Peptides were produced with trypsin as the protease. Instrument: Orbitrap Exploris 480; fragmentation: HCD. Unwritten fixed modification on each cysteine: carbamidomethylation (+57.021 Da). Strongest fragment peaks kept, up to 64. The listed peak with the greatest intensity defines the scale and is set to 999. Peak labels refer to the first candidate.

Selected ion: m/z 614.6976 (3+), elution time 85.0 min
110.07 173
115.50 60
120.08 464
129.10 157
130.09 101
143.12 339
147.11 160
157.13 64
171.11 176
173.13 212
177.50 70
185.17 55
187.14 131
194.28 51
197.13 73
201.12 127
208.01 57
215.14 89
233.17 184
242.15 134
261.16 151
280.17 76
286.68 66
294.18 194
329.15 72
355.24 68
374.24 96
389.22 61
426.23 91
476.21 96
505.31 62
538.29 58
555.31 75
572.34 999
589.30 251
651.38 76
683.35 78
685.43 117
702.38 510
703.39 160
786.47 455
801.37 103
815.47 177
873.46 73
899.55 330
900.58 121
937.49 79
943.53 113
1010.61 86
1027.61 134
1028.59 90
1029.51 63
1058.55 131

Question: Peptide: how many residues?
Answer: A total of 16 residues.

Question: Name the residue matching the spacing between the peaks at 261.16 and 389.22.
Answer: The residue matching the gap of 128.06 is glutamine (Q), residue mass 128.06.

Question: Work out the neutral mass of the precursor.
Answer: (m/z − 1.00728) × 3 = 1841.071 Da.

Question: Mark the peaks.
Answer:
* 147.11 = y1+ +K
* 374.24 = y3+ +VQ
* 572.34 = y5+ +PT
* 286.68 = y5++
* 685.43 = y6+ +L
* 786.47 = y7+ +T
* 899.55 = y8+ +I
* 1027.61 = y9+ +Q
* 261.16 = b2+ +IF
* 389.22 = b3+ +Q
* 589.30 = b5+ +EA
* 702.38 = b6+ +L
* 815.47 = b7+ +I
* 943.53 = b8+ +Q
* 129.10 = y1-H2O+
* 130.09 = y1-NH3+
* 555.31 = y5-NH3+
* 505.31 = y9-H2O++
* 233.17 = a2+
* 173.13 = int. TV-CO
* 187.14 = int. IT-CO
* 197.13 = int. IT-H2O
* 201.12 = int. TV
* 215.14 = int. IT
* 242.15 = int. IQ
* 329.15 = int. QEA
* 355.24 = int. LIQ
* 426.23 = int. PTVQ
* 476.21 = int. FQEA
* 120.08 = immonium F

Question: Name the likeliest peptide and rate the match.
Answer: IFQEALIQITLPTVQK - 0.99

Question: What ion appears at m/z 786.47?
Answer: The peak at m/z 786.47 is the ion y7+, which here means the last 7 residues (TLPTVQK), charge 1+.

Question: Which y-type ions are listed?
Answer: y1, y3, y5, y6, y7, y8 and y9.